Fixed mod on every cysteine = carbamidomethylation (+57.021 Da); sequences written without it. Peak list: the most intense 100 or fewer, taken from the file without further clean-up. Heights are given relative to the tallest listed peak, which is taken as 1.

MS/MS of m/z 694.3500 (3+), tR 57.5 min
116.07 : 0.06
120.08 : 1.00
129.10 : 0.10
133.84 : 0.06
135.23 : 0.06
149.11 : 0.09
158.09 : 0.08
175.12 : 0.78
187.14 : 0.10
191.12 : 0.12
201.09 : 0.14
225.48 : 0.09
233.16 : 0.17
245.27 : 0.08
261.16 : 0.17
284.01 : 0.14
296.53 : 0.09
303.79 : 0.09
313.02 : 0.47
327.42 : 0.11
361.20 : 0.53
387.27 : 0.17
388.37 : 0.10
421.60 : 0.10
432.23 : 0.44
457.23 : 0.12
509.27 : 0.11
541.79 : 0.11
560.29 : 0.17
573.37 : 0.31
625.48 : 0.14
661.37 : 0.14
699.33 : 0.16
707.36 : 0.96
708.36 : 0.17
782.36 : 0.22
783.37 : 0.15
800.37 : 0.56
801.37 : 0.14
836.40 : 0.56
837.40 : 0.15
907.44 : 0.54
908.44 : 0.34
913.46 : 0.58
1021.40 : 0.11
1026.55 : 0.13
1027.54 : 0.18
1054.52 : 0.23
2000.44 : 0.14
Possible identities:
- (ac)-EGKEVDTILFAEFQAWR	99%
Calculated monoisotopic mass: 2080.0266 Da; Taxon: Homo sapiens; Residues the ladder does not order: E1-L9
What each peak is:
immonium F 120.08
y1-NH3 158.09
y1 175.12
a2 201.09
internal-LF-CO 233.16
internal-LF 261.16
y2 361.20
y3 432.23
y4 560.29
y5 707.36
y5 13C 708.36
y6 836.40
y6 13C 837.40
y7 907.44
y7 13C 908.44
b9 1027.54
y8 1054.52

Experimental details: The sample was obtained from Homo sapiens. The peptides come from proteins digested with trypsin. Frag. method: HCD.